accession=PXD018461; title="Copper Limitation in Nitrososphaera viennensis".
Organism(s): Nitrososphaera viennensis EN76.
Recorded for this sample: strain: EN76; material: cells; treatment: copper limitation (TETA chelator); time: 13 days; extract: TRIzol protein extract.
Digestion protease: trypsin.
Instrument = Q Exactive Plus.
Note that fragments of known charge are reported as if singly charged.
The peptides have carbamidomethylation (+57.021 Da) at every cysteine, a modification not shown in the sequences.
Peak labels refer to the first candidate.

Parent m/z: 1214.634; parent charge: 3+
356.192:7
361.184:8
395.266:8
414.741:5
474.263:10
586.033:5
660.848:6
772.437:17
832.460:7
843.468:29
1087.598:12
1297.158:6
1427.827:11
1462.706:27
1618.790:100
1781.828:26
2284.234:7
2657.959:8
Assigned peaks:
361.184 → y3 +EGR
474.263 → y4 +L
772.437 → y7 +NAL
843.468 → y8 +A
1087.598 → y10 +MI
1462.706 → y13 +DEM
1618.790 → y15 +GV
1781.828 → y16 +Y
1427.827 → b16
Candidates: {"VAIAVGVHPAVSIAAAYQAAYGVDEMMIANALLEGR": "90%"}
Modifications: none | Elemental formula: C162H261N43O48S2 | Theoretical neutral mass: 3640.8746 Da | Intensity explained: 80% | Cleavages seen: 9 of 35 | Protein match: Anhydromevalonate phosphate decarboxylase (NVIE_013060, A0A060HPR1) | Location: 199-234 | Neutral mass: 3640.880 Da | Stretches of unproven order: V1-A16, Y17-A20, G22-V23, D24-M26, M27-I28, N30-L32, E34-R36